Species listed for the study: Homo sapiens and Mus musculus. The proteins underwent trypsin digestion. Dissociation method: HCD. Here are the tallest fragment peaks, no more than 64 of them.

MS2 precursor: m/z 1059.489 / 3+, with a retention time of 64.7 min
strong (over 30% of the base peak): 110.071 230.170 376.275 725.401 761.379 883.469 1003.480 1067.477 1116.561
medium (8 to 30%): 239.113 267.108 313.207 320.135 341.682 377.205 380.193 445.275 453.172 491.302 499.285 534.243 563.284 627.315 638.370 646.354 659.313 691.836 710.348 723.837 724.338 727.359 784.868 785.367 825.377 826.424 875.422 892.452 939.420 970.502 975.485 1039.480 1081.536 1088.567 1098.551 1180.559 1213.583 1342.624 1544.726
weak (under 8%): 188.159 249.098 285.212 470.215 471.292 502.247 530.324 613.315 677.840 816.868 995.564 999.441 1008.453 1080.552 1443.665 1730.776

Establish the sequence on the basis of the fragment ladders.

The neutral mass calculated from the precursor m/z 1059.489 and charge 3+ is 3175.445 Da.

Take water plus a proton (19.018) as the start and read the y series from the C-terminus:
y1 376.275: +357.257 = K(+229.16)
y2 491.302: +115.027 = D
y3 638.370: +147.068 = F
y4 725.401: +87.031 = S
y6 883.469: +158.068 = perhaps A + S, or G + T (order unknown)
y7 970.502: +87.033 = S
y8 1098.551: +128.049 = Q
y9 1213.583: +115.032 = D
y10 1342.624: +129.041 = E
y11 1443.665: +101.041 = T
y12 1544.726: +101.061 = T
y14 1730.776: +186.050 = perhaps A + D, or E + G (order unknown)
From the final y ion to the full peptide (MH+): 1445.68 = a gap of unknown composition

In the b series, reading runs from the N-terminus and begins at a proton (1.007):
b1 377.205: +376.198 = M(+15.99) with the terminal +229.16
b2 563.284: +186.079 = W
b3 710.348: +147.064 = F
b4 825.377: +115.029 = D
b5 939.420: +114.043 = N
b6 1067.477: +128.057 = Q
b7 1180.559: +113.082 = L/I

The complement of y 1730.776 lies 266.12 from b 1180.559: a gap of unknown composition

Result: [TMT6plex]-M[Oxidation]WFDNQL[266.12][186.050]TTEDQS[158.068]SFDK[TMT6plex], incomplete where a mass is shown. L stands for leucine or isoleucine, which have the same mass.

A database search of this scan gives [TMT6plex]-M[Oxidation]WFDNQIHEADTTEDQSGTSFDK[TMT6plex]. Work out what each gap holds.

Gap 266.12 -> HE (266.102)
Gap 186.050 -> AD (186.064)
Gap 158.068 -> GT (158.069)
Total: 3175.445 Da calculated, 3175.445 Da from the precursor.

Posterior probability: 0.99
Interpreted peaks: 376.275 -> y(1) | 230.170 -> cleaved tag | 1003.480 -> b(6)-CH4SO | 110.071 -> immonium H | 1116.561 -> b(7)-CH4SO | 761.379 -> b(4)-CH4SO | 1067.477 -> b(6) | 725.401 -> y(4) | 883.469 -> y(6) | 970.502 -> y(7) | 267.108 -> internal HE | 491.302 -> y(2) | 638.370 -> y(3) | 1180.559 -> b(7) | 875.422 -> b(5)-CH4SO | 453.172 -> internal HEAD | 1081.536 -> y(8)-NH3 | 1213.583 -> y(9) | 1098.551 -> y(8) | 377.205 -> b(1) | 659.313 -> b(8)++ | 499.285 -> b(2)-CH4SO | 646.354 -> b(3)-CH4SO | 563.284 -> b(2) | 939.420 -> b(5) | 710.348 -> b(3) | 825.377 -> b(4) | 724.338 -> b(9)++ isotope | 239.113 -> internal HE-CO | 1544.726 -> y(12) | 380.193 -> internal IHE | 723.837 -> b(9)++ | 1342.624 -> y(10) | 1039.480 -> a(6) | 816.868 -> b(11)++ | 1730.776 -> y(14) | 1443.665 -> y(11) | 1080.552 -> y(8)-H2O | 249.098 -> internal HE-H2O